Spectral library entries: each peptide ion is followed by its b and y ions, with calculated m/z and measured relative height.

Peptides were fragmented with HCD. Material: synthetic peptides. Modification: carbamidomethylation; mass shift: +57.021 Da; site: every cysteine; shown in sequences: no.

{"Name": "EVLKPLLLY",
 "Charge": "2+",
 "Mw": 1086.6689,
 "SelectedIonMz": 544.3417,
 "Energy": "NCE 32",
 "masses": [182.08,229.12,295.17,342.20,397.26,408.25,470.30,567.35,618.39,680.43,746.48,793.52,859.57,906.60],
 "heights": [100,15,53,4,1,2,3,1,16,11,15,57,21,14],
 "annotation": ["y1+","b2+","y2+","b3+","b7++","y3+","b4+","b5+","y5+","b6+","y6+","b7+","y7+","b8+"]}

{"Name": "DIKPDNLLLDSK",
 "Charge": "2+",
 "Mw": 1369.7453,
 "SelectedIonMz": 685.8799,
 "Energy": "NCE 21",
 "masses": [147.11,229.12,234.14,349.17,357.21,454.27,455.26,462.26,507.78,569.29,571.82,575.34,612.83,628.37,683.34,688.42,796.42,802.47,909.50,917.49,1014.55,1022.59,1137.61,1142.64,1224.65],
 "heights": [3,4,29,7,10,1,1,4,3,5,90,2,1,100,1,1,2,5,4,2,95,4,16,4,1],
 "annotation": ["y1+","b2+","y2+","y3+","b3+","b4+","b8++","y4+","y9++","b5+","y10++","y5+","b11++","y11++","b6+","y6+","b7+","y7+","b8+","y8+","y9+","b9+","b10+","y10+","b11+"]}

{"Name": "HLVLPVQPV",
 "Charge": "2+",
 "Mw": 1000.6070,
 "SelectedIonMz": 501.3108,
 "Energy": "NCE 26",
 "masses": [118.09,215.14,251.15,280.68,330.22,350.22,463.30,659.42,787.48],
 "heights": [10,100,5,3,2,6,15,3,6],
 "annotation": ["y1+","y2+","b2+","b5++","b6++","b3+","b4+","b6+","b7+"]}

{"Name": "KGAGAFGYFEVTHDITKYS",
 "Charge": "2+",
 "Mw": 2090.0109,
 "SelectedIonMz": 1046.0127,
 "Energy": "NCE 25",
 "masses": [385.22,397.21,498.26,532.27,532.29,589.31,611.34,683.33,726.37,740.85,752.37,797.39,847.91,863.43,899.44,911.96,953.45,964.47,981.97,993.49,1028.48,1063.54,1127.55,1192.58,1228.60,1339.65,1365.66,1480.69],
 "heights": [11,19,16,11,11,3,9,3,8,27,7,30,28,12,7,100,4,8,20,85,13,5,8,4,5,4,4,5],
 "annotation": ["b5+","y3+","y4+","y9++","b6+","b7+","y5+","b13++","y6+","b14++","b8+","b15++","b16++","y7+","b9+","b17++","y17++","y8+","y18++","b18++","b10+","y9+","b11+","y10+","b12+","y11+","b13+","b14+"]}

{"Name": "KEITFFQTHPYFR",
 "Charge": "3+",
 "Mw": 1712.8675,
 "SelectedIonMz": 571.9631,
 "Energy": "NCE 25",
 "masses": [175.12,258.14,291.66,371.23,548.27,566.79,582.30,621.81,672.33,719.36,728.87,793.39,820.41,948.47,995.52],
 "heights": [5,6,5,8,16,34,90,6,58,6,94,100,7,5,7],
 "annotation": ["y1+","b2+","y4++","b3+","y8++","b9++","y4+","y9++","y10++","y5+","y11++","y12++","y6+","y7+","b8+"]}

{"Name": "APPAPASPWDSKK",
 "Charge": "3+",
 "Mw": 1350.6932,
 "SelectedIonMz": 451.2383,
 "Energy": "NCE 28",
 "masses": [147.11,169.10,266.15,337.19,362.24,380.70,424.22,477.27,505.28,508.26,543.78,592.31,663.35,760.40,847.43,1015.52],
 "heights": [36,84,15,68,15,100,39,30,50,79,13,76,22,60,15,22],
 "annotation": ["y1+","b2+","b3+","b4+","y3+","y6++","y7++","y4+","b6+","y9++","y10++","b7+","y5+","y6+","y7+","y9+"]}

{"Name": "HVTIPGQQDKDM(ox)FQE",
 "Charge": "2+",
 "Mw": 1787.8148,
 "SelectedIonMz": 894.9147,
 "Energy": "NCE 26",
 "masses": [237.13,276.12,338.18,423.19,451.27,548.32,570.22,669.79,683.82,685.25,733.40,757.36,813.34,821.39,861.46,928.37,976.48,1056.43,1104.58,1219.61,1241.51,1338.56,1451.65,1513.71,1552.69],
 "heights": [91,3,35,5,76,2,5,10,6,2,5,9,10,25,4,7,6,4,4,5,5,100,8,3,26],
 "annotation": ["b2+","y2+","b3+","y3+","b4+","b5+","y4+","y11++","b12++","y5+","b7+","b13++","y6+","b14++","b8+","y7+","b9+","y8+","b10+","b11+","y10+","y11+","y12+","b13+","y13+"]}

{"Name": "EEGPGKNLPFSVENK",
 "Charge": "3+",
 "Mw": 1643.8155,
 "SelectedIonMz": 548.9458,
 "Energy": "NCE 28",
 "masses": [147.11,259.09,261.16,288.65,316.11,356.67,362.19,390.20,410.71,413.21,461.74,467.26,489.27,535.27,576.30,578.79,588.32,598.28,616.84,665.36,693.87,712.33,723.37,758.39,820.42,825.41,933.50,1047.55,1069.53],
 "heights": [3,14,18,2,2,1,1,18,100,5,3,4,14,1,61,1,2,4,4,15,54,11,48,3,79,14,2,3,1],
 "annotation": ["y1+","b2+","y2+","y5++","b3+","b7++","y6++","y3+","y7++","b8++","b9++","y8++","y4+","b10++","y5+","b11++","y10++","b6+","y11++","y12++","y13++","b7+","y6+","y14++","y7+","b8+","y8+","y9+","b10+"]}

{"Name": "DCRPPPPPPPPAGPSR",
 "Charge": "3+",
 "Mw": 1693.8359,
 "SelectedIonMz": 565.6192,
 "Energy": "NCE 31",
 "masses": [175.12,265.11,313.64,341.19,362.17,389.71,410.69,432.17,438.24,459.22,486.77,487.26,507.74,529.22,556.27,584.32,681.37,723.32,778.42,820.38,875.47,917.43,972.53],
 "heights": [8,7,43,5,100,12,72,7,11,27,3,5,7,11,3,24,50,8,64,7,38,2,9],
 "annotation": ["y1+","b4++","b5++","y7++","b6++","y8++","b7++","b3+","y9++","b8++","y10++","y5+","b9++","b4+","b10++","y6+","y7+","b6+","y8+","b7+","y9+","b8+","y10+"]}